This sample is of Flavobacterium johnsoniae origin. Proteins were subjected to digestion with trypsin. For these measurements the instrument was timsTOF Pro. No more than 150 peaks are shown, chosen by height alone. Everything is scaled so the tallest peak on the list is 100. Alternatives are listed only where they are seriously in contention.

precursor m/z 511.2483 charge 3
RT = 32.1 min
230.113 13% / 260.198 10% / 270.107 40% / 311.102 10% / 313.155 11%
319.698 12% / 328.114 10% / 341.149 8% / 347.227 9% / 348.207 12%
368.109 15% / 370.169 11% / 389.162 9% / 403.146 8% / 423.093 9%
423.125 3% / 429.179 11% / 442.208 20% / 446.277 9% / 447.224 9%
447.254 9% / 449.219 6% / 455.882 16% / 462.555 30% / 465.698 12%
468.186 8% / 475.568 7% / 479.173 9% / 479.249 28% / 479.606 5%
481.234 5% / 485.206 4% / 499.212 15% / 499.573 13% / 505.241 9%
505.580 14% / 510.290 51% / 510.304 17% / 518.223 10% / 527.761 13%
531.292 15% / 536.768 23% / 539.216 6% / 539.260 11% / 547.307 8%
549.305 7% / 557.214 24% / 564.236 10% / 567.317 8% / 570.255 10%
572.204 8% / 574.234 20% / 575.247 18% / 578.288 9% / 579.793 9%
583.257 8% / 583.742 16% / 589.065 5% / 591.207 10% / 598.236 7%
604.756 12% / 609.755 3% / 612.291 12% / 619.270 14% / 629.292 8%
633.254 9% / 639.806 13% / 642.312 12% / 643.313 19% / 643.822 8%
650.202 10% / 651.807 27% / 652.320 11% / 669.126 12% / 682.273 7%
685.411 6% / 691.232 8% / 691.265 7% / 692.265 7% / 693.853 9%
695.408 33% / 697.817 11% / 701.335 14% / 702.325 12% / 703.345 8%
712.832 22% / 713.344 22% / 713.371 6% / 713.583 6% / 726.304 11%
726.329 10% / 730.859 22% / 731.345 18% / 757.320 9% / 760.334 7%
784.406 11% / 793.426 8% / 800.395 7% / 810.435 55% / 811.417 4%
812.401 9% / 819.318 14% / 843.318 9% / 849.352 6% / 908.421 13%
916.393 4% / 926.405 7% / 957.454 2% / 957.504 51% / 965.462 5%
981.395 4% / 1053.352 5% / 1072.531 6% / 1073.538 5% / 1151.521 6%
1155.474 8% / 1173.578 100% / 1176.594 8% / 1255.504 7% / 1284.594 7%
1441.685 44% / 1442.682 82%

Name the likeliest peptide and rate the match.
{"AGTQ[Deamidated]TDFDGKYSIK": "confident, 99%"}

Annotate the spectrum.
y10 1173.578, y13-18 1442.682, y7 810.435, y8 957.504, y6 695.408, y8(2+) 479.249, y11(2+) 651.807, b6-18 557.214, y9(2+) 536.768, y13(2+) 730.859, y11-17(2+) 643.313, b8-18 819.318, prec-17(3+) 505.580, b3 230.113, y9-18(2+) 527.761, y12(2+) 702.325, y5(2+) 319.698, y6(2+) 348.207, y2 260.198, prec-18(3+) 505.241, y10-18(2+) 578.288, TDFD internal 479.173, y3 347.227, b4-18 341.149, y11-18 1284.594, b12-17 1255.504, y9 1072.531, y9 isotope 1073.538

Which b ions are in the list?
b3.

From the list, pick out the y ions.
y2, y3, y5, y6, y7, y8, y9, y10, y11, y12 and y13.

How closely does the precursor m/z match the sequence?
Compared with the calculated m/z (511.2473), the error amounts to +1.9 ppm.

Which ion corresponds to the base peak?
m/z 1173.578 = y10; the last 10 residues (TDFDGKYSIK), charge 1+.